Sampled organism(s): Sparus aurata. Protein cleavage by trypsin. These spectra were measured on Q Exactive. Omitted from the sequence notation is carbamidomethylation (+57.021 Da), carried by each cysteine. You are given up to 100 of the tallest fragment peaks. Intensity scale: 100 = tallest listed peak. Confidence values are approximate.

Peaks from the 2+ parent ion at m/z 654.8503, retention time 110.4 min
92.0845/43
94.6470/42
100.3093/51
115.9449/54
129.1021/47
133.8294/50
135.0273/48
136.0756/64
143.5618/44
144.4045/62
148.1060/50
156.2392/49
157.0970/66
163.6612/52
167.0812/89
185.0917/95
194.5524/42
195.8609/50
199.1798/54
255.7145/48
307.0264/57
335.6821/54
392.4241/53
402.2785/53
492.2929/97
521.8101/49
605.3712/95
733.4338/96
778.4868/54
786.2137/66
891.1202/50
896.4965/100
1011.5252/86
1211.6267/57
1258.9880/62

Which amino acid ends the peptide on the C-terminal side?
Arginine [R].

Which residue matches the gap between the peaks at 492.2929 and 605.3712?
With a residue mass of 113.0841, leucine or isoleucine (L/I) matches the gap of 113.0783.

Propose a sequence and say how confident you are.
PSLDYQLGFIR - 99%

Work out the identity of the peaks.
492.2929 (y4), 605.3712 (y5), 733.4338 (y6), 896.4965 (y7), 1011.5252 (y8), 1211.6267 (y10), 185.0917 (b2), 167.0812 (b2-H2O), 157.0970 (a2), 136.0756 (Imm-Y)

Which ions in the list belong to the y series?
y4, y5, y6, y7, y8 and y10.

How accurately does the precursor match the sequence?
Against the calculated m/z of 654.8510, the error is -1.0 ppm.

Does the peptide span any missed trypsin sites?
None were missed.